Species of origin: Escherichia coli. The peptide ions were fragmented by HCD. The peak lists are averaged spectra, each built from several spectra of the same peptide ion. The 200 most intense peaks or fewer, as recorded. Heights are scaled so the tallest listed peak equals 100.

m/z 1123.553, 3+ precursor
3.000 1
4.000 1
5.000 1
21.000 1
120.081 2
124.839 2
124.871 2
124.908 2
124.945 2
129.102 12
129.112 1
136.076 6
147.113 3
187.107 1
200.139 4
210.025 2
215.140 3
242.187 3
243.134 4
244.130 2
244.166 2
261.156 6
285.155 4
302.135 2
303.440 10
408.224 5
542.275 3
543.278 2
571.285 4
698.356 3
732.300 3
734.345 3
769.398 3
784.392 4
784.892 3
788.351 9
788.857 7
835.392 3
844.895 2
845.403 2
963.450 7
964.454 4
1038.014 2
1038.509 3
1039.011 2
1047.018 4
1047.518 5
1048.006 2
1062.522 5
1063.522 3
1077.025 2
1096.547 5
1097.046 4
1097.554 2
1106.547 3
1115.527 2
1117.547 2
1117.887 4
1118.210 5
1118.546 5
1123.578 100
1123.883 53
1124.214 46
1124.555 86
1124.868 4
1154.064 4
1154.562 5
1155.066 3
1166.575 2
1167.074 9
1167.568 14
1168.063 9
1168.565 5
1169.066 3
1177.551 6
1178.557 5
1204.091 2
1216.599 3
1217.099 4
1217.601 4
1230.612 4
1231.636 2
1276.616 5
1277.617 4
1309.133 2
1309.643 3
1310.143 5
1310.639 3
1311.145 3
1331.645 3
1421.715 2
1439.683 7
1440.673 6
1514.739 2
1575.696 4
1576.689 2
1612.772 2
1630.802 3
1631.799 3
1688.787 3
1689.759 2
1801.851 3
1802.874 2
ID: NLGVINGRNYDDEDILKYVDVGATYYFNK
Confidence: 0.99
PTMs: none
Molecular formula: C152H226N38O49
Theoretical neutral mass: 3367.6361 Da
Explained intensity: 37%
Bonds covered: 17 of 28
Peak annotations: 147.113 y1, 261.156 y2, 408.224 y3, 571.285 y4, 734.345 y5, 835.392 y6, 963.450 y8, 1062.522 y9, 1177.551 y10, 1276.616 y11, 1439.683 y12, 784.392 y13++, 1077.025 y18++, 285.155 b3, 1216.599 b11, 1331.645 b12, 1575.696 b14, 788.351 b14++, 1688.787 b15, 844.895 b15++, 1801.851 b16, 1047.018 b18++, 1096.547 b19++, 1154.064 b20++, 129.102 y1-H2O, 244.130 y2-NH3, 1038.014 b18-H2O++, 1309.133 b24-H2O++, 200.139 a2, 1117.547 precursor-H2O+++, 242.187 int(LK), 120.081 immonium F, 129.112 immonium R, 136.076 immonium Y, 784.892 y13++ 13C, 788.857 b14++ 13C, 845.403 b15++ 13C, 964.454 y8 13C, 1038.509 b18-H2O++ 13C, 1039.011 b18-H2O++ 13C2, 1047.518 b18++ 13C, 1048.006 b18++ 13C2, 1063.522 y9 13C, 1097.046 b19++ 13C, 1097.554 b19++ 13C2, 1117.887 precursor-H2O+++ 13C, 1118.210 precursor-H2O+++ 13C2, 1118.546 precursor-H2O+++ 13C3, 1154.562 b20++ 13C, 1155.066 b20++ 13C2, 1178.557 y10 13C, 1217.601 b11 13C, 1277.617 y11 13C, 1309.643 b24-H2O++ 13C, 1310.143 b24-H2O++ 13C2, 1310.639 b24-H2O++ 13C3, 1440.673 y12 13C, 1576.689 b14 13C, 1802.874 b16 13C